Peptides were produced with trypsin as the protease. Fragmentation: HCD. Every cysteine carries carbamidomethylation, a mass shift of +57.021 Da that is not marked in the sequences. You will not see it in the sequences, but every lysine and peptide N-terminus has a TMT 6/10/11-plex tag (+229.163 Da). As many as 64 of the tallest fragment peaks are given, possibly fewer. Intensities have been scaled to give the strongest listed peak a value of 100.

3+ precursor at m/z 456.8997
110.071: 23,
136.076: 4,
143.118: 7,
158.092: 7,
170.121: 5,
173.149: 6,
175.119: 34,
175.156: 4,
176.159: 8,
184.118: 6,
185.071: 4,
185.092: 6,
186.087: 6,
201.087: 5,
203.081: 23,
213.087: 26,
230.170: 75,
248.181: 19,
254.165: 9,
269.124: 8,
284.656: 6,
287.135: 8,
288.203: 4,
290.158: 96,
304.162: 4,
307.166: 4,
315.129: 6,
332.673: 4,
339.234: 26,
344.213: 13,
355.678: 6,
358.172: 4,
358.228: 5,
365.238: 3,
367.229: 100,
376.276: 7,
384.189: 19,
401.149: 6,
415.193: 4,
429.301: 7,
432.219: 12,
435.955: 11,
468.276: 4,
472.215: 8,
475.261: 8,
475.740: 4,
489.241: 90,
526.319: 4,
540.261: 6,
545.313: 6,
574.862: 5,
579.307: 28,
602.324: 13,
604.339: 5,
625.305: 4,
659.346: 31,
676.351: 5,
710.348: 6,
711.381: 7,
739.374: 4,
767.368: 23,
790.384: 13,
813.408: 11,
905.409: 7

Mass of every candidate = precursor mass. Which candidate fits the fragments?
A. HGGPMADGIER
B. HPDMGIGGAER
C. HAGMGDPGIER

Select B (HPDMGIGGAER). Matched b and y fragment ions: 4 for A, 16 for B and 4 for C.

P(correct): 99%
Fragment annotation: 110.071 -> H immonium, 158.092 -> y1-NH3, 175.119 -> y1, 184.118 -> b1^2+, 185.092 -> internal-PD-CO, 186.087 -> internal-GGA, 201.087 -> internal-AE, 213.087 -> internal-PD, 230.170 -> cleaved tag, 287.135 -> y2-NH3, 290.158 -> b3^2+, 304.162 -> y2, 315.129 -> internal-GGAE, 339.234 -> a1, 355.678 -> b4^2+, 358.172 -> y3-NH3, 367.229 -> b1, 384.189 -> b5^2+, 401.149 -> internal-PDMG, 415.193 -> y4-NH3, 432.219 -> y4, 472.215 -> y5-NH3, 489.241 -> y5, 579.307 -> b3, 602.324 -> y6, 659.346 -> y7, 710.348 -> b4, 739.374 -> a5, 767.368 -> b5, 790.384 -> y8, 905.409 -> y9